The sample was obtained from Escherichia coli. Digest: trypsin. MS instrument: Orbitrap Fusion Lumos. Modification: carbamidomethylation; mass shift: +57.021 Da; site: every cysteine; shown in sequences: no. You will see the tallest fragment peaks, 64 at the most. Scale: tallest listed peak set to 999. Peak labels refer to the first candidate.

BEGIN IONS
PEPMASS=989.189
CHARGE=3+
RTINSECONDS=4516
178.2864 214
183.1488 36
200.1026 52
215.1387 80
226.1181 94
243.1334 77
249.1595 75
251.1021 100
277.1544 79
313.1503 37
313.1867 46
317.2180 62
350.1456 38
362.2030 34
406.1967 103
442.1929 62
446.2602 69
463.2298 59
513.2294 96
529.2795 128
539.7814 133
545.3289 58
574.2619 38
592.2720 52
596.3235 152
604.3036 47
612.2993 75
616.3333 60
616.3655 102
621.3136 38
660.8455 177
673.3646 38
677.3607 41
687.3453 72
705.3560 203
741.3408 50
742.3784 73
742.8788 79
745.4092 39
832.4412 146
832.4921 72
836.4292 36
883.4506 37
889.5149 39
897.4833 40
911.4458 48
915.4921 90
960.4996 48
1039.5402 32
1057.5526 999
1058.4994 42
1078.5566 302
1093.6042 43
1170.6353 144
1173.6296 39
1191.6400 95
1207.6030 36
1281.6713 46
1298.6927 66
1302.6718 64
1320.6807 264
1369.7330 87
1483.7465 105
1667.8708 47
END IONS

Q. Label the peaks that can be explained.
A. y10 1057.55, b9 1078.56, b11 1320.68, b6 705.36, b11++ 660.85, b10++ 596.32, y8 832.44, y11 1170.64, b9++ 539.78, y10++ 529.28, b12 1483.75, internal YLE 406.20, y6 616.37, internal PQSEA 513.23, b10 1191.64, internal PQ 226.12, b8 915.49, y13 1369.73, a2 215.14, b12++ M+1 742.88, internal LY 277.15, b2 243.13, internal PQSEAV 612.30, internal LY-CO 249.16, b12++ 742.38, b6-H2O 687.35, y4 446.26, y12 1298.69, b11-H2O 1302.67, internal PQSE 442.19, y3 317.22, internal PLYLE 616.33, internal LPDH 463.23, y5 545.33, b5 592.27, internal AQ 200.10, y9 960.50, b14 1667.87, y12-NH3 1281.67, internal LAQ 313.19, a6 677.36, b8-H2O 897.48, b10-H2O 1173.63, y7 745.41, internal PDH 350.15, internal PDHLPL 673.36, b5-H2O 574.26, internal PQS 313.15, y10-H2O 1039.54

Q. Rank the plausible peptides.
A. ELPDHLPLYLEYLAQLPQSEAVEGLK
Probability correct: 99%
Other possibilities: -

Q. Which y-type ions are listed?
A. y3, y4, y5, y6, y7, y8, y9, y10, y11, y12 and y13.

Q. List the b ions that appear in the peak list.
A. b2, b5, b6, b8, b9, b10, b11, b12 and b14.

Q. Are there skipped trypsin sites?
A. None present.